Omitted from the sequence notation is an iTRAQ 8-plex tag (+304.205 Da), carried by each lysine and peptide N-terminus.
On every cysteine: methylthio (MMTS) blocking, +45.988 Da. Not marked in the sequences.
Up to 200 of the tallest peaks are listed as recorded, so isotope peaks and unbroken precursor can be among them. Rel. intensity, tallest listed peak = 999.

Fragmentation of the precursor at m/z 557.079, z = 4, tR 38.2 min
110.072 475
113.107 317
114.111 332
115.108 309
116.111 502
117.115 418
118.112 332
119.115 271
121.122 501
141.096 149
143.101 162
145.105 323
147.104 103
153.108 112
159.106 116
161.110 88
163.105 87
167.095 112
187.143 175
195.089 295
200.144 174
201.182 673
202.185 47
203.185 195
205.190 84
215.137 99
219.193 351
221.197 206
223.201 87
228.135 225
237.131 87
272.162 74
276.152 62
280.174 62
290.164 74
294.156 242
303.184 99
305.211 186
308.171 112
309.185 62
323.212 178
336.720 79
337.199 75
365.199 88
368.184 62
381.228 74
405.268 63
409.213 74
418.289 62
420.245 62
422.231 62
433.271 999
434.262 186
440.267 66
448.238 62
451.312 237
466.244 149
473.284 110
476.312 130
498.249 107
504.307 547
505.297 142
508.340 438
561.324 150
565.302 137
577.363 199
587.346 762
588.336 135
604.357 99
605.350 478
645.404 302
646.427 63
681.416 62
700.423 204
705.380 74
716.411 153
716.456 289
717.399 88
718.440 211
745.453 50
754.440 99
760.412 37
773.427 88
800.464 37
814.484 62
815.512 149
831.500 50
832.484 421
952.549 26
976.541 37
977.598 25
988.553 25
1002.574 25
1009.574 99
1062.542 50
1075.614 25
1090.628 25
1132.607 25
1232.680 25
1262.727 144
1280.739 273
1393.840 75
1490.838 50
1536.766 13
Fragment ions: imm H at 110.072 | reporter ion at 113.107 | reporter ion at 114.111 | reporter ion at 115.108 | reporter ion at 116.111 | reporter ion at 117.115 | reporter ion at 118.112 | reporter ion at 119.115 | reporter ion at 121.122 | int. TI-CO at 187.143 | int. GH at 195.089 | int. TI at 215.137 | int. IN at 228.135 | int. IGT at 272.162 | int. GHV at 294.156 | whole tag at 305.211 | int. IGH at 308.171 | y7+++ at 337.199 | a1+ at 405.268 | b1+ at 433.271 | y1+ at 451.312 | a2+ at 476.312 | b2+ at 504.307 | y7++ at 505.297 | y2+ at 508.340 | a3+ at 577.363 | b3-H2O+ at 587.346 | b3-NH3+ at 588.336 | b3+ at 605.350 | y3+ at 645.404 | b4-H2O+ at 700.423 | b4+ at 718.440 | y12++ at 754.440 | b5-H2O+ at 814.484 | y5+ at 815.512 | b5+ at 832.484 | y6+ at 952.549 | b7+ at 1002.574 | y7+ at 1009.574 | y10-H2O+ at 1262.727 | y10+ at 1280.739 | y11+ at 1393.840 | y12-NH3+ at 1490.838
Peptide: QATINIGTIGHVAHGK (prob. 99%)
Molecular formula: C84[13C]14H165N29[15N]2O27
Theoretical neutral mass: 2224.2902 Da
Matched intensity: 63%
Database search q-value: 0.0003

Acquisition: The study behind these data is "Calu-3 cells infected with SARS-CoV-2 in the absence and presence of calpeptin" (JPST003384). Organism(s): Homo sapiens. Sample conditions: strain: Calu-3; material: cells. For digestion, trypsin was used. Tandem mass spectra were obtained on TripleTOF 5600.